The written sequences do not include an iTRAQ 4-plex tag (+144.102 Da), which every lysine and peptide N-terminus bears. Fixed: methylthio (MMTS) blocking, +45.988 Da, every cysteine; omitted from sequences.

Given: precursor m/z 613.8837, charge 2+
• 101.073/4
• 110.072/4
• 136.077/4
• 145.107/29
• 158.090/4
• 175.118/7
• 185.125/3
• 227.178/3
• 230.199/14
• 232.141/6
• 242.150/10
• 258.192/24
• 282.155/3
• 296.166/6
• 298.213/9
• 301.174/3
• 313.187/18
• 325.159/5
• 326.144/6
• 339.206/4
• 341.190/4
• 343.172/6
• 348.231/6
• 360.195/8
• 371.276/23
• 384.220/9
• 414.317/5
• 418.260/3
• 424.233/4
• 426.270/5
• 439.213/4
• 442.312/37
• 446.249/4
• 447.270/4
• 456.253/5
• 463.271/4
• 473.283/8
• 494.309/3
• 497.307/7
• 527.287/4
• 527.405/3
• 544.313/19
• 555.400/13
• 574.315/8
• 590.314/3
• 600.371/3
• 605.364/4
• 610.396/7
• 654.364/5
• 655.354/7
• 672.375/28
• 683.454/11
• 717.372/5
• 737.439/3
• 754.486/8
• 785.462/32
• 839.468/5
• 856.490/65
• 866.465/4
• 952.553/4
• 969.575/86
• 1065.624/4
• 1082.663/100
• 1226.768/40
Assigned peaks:
  969.575 y9
  856.490 y8
  1226.768 precursor
  442.312 b3
  785.462 y7
  145.107 cleaved tag
  672.375 y6
  258.192 b1
  371.276 b2
  544.313 y5
  313.187 internal ALQ
  230.199 a1
  555.400 b4
  683.454 b5
  242.150 internal LQ
  384.220 internal ALQA
  298.213 internal LAL
  754.486 b6
  473.283 y4
  360.195 y3
  175.118 y1
  655.354 y6-NH3
  343.172 y3-NH3
  232.141 y2
  839.468 y8-NH3
  426.270 internal LALQ
  456.253 y4-NH3
  414.317 a3
  952.553 y9-NH3
  527.287 y5-NH3
  158.090 y1-NH3
  605.364 precursor-NH3^2+
Candidates:
#1 LLALQALQGR [99%]
Chemical formula: C52[13C]3H99N16[15N]O14 | Calculated mass: 1225.7628 Da | Error: -8.1 ppm | Share of listed intensity explained: 70% | Backbone bonds with an ion: 9 of 9 | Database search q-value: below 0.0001 | Species: Acidithiobacillus ferrooxidans

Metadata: Species sampled: Acidithiobacillus ferrooxidans ATCC 53993. Recorded for this sample: strain: ATCC 53993; material: cells; itraq mix: control (114), adapted to 100 mM CdSO4 (115), 60 min shock in 75 mM CdSO4 (116). The digestion used trypsin. MS/MS acquired on TripleTOF 5600.